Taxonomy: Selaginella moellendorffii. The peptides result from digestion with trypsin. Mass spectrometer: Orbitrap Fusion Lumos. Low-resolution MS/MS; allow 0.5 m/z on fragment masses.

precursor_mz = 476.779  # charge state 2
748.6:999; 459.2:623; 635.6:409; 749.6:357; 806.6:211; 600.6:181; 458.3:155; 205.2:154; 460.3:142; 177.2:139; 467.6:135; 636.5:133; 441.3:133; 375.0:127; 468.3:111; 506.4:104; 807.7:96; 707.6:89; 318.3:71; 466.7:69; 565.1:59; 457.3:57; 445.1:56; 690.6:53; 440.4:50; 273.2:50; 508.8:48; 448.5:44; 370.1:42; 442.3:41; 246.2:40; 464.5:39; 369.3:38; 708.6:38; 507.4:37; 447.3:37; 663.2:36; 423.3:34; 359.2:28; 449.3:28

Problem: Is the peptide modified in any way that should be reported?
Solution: No, nothing to report.

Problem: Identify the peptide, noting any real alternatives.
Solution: GFLEFLVK, 99%

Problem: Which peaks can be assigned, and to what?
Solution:
a2+: 177.2
b2+: 205.2
y2+: 246.2
b3+: 318.3
y6++: 375.0
b4+: 447.3
y7++: 448.5
y4+: 506.4
y4+ M+1: 507.4
y5+: 635.6
y5+ M+1: 636.5
b6+: 707.6
b6+ M+1: 708.6
y6+: 748.6
y6+ M+1: 749.6
b7+: 806.6
b7+ M+1: 807.7